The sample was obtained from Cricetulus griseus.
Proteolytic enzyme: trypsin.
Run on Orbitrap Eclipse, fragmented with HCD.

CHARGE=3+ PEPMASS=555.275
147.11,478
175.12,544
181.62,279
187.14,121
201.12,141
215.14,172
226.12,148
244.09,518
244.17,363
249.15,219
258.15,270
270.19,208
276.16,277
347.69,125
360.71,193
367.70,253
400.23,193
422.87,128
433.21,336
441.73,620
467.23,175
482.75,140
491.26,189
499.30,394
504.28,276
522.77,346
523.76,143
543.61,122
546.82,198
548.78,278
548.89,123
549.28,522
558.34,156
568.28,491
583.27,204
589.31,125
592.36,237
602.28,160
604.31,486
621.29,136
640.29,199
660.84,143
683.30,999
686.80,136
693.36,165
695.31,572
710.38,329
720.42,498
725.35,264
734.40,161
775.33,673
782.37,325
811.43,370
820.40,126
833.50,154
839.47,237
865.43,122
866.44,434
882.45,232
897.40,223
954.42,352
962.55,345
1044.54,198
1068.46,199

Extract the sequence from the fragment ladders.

Precursor m/z 555.275, charge 3+, neutral mass 1662.803 Da.

For the y series, read from the C-terminus and start from water plus a proton (19.018):
y1 175.12: +156.10 = R
y3 467.23: +292.11 = a gap (could be E + Y, in either order)
y4 568.28: +101.05 = T
y5 683.30: +115.02 = D
y6 782.37: +99.07 = V
y7 897.40: +115.03 = D
y8 954.42: +57.02 = G
y9 1068.46: +114.04 = N
MH+ exceeds the last y ion by 595.35, corresponding to a gap of unknown composition

In the b series, reading runs from the N-terminus and begins at a proton (1.007):
b? 400.23: +399.22 = a gap of unknown composition
b? 499.30: +99.07 = V
b? 882.45: +383.15 = a gap of unknown composition

The complement of y 1068.46 lies 97.06 from b 499.30: P

Reading, N- to C-terminus: (399.22 Da)VPNGDVDT(292.11 Da)R (unresolved stretches are given as masses).

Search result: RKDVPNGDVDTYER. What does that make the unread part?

RKD accounts for the 399.22 gap (calc. 399.223).
YE accounts for the 292.11 gap (calc. 292.106).
Its calculated mass is 1662.796 Da, and the precursor gives 1662.803.

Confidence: 99%
Interpreted peaks: 683.30 y5+ | 441.73 b8++ | 175.12 y1+ | 549.28 parent-H2O+++ | 568.28 y4+ | 499.30 b4+ | 954.42 y8+ | 433.21 b8-NH3++ | 782.37 y6+ | 548.78 b10++ | 882.45 b8+ | 897.40 y7+ | 583.27 y10++ | 1068.46 y9+ | 400.23 b3+ | 491.26 b9++ | 467.23 y3+ | 482.75 b9-NH3++ | 865.43 b8-NH3+
Likely co-fragmented peptide: RLPPQQIEK, 2+, precursor 554.83. Ions: 147.11 y1+ | 270.19 b2+ | 276.16 y2+ | 592.36 b5+ | 720.42 b6+ | 833.50 b7+ | 839.47 y7+ | 962.55 b8+